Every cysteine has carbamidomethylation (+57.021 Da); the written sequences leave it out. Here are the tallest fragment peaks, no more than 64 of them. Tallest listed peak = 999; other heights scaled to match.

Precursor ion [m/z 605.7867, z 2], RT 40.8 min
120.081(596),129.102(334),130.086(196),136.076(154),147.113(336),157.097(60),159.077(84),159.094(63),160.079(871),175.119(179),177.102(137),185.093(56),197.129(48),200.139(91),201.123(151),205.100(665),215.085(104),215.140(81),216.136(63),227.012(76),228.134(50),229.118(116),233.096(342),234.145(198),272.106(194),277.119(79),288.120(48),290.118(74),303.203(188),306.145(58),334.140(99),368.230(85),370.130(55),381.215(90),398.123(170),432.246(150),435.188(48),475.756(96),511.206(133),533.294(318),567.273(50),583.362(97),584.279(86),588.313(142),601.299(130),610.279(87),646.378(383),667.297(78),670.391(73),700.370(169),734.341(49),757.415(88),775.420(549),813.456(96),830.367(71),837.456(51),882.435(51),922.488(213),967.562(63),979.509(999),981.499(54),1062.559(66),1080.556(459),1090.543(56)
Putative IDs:
1) (carb)-GCHLVGYFSK: likely, 80%
2) other: long shot, 20%
Measured neutral mass: 1209.559 Da
Labelled peaks:
147.113 → y_1
234.145 → y_2
381.215 → y_3
601.299 → y_5
700.370 → y_6
813.456 → y_7
475.756 → y_8++
398.123 → b_3
511.206 → b_4
610.279 → b_5
667.297 → b_6
830.367 → b_7
129.102 → y_1-H2O
130.086 → y_1-NH3
216.136 → y_2-H2O
584.279 → y_5-NH3
370.130 → a_3
120.081 → Imm-F
136.076 → Imm-Y

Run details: Species: Homo sapiens. Cleavage enzyme: trypsin. Instrument used: Orbitrap Exploris 480. Fragmentation used: HCD.